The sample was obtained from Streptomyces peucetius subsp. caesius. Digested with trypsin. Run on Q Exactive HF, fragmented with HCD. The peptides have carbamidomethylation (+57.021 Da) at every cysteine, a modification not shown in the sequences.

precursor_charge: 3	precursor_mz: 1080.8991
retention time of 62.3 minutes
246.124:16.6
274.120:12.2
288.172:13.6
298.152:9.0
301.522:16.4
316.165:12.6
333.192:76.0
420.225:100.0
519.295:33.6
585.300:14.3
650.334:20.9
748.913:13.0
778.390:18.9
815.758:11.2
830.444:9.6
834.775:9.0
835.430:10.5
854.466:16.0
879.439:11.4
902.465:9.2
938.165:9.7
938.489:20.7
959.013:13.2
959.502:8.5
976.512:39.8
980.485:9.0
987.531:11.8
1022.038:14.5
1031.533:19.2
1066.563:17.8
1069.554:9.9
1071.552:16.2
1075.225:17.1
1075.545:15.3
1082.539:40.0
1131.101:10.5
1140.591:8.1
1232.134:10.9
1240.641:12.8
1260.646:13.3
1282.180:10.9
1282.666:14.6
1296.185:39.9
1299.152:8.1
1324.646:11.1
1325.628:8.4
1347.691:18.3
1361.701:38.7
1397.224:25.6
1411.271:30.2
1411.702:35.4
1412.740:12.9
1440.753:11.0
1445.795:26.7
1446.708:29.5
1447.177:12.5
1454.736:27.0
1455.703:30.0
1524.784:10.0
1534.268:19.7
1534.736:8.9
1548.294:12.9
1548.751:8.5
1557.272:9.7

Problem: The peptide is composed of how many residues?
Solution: The peptide is 30 residues long.

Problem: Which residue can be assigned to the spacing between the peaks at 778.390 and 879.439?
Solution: The gap is 101.049, which matches threonine (T), residue mass 101.048.

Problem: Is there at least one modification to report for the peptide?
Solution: Negative.

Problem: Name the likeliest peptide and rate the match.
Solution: VVDDRLGVPLRFEYGSLGSVTTTGAMVSWK (confidence 0.99)

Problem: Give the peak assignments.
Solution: 246.124 -> int SW-CO, 274.120 -> int SW, 316.165 -> y2-NH3, 333.192 -> y2, 420.225 -> y3, 519.295 -> y4, 585.300 -> b5, 650.334 -> y5, 748.913 -> b13++, 778.390 -> y7, 830.444 -> b14++, 854.466 -> b8, 879.439 -> y8, 902.465 -> b16++, 959.013 -> b17++, 976.512 -> y27+++, 980.485 -> y9, 987.531 -> b18++, 1022.038 -> b19-H2O++, 1071.552 -> b20-H2O++, 1075.225 -> prec-NH3+++, 1131.101 -> b21++, 1232.134 -> b23++, 1260.646 -> b24++, 1296.185 -> b25++, 1324.646 -> y13, 1361.701 -> b26++, 1454.736 -> b28++, 1524.784 -> y15